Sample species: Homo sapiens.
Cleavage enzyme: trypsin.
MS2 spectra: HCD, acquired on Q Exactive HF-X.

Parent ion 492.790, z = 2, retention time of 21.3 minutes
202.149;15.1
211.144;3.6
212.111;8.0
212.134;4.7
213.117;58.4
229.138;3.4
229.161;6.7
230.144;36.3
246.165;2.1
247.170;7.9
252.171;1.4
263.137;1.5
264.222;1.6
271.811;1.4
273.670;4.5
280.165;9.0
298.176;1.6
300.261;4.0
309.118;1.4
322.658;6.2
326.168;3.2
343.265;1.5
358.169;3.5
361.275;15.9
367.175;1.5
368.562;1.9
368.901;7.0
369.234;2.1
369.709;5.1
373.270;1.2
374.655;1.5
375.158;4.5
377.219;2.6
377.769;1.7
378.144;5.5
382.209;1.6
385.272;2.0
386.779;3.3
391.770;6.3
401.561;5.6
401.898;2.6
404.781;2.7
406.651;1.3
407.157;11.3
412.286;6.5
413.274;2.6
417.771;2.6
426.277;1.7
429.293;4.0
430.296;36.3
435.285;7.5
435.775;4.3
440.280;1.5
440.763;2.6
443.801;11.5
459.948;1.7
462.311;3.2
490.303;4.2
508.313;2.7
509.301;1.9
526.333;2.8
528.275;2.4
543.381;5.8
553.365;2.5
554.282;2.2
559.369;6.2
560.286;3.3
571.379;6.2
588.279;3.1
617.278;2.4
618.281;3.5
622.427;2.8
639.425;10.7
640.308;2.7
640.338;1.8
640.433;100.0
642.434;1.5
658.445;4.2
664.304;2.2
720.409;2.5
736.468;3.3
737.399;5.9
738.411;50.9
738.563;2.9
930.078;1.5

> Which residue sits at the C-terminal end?
Lysine, symbol K.

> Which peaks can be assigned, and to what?
y2 +IK(+4.03)	264.22
y3 +P	361.28
y4 +S(+79.97)	528.28
y6 +PL	738.41
y6^2+	369.71
b2 +NK(+4.03)	247.17
b4^2+ +PL	229.16
y3-H2O	343.27
y4-H3PO4	430.30
y5-H3PO4	543.38
y6-H3PO4	640.43
y7-H3PO4^2+	386.78
b2-NH3	230.14
b4-NH3	440.28
b5-H3PO4	526.33
b7-H3PO4	736.47
precursor-H3PO4^2+	443.80
int PL	211.14
int PLS(+79.97)	378.14
int PLS(+79.97)PI	588.28

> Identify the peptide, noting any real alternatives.
NK(+4.03)PLS(+79.97)PIK(+4.03) - 0.99

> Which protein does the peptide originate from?
Replication factor C subunit 1 (RFC1, P35251), residues 152 to 159.

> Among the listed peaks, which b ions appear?
b2 and b4.

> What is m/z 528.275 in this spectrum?
m/z: 528.275 | Ion: y4 | Description: the last 4 residues (SPIK), charge 1+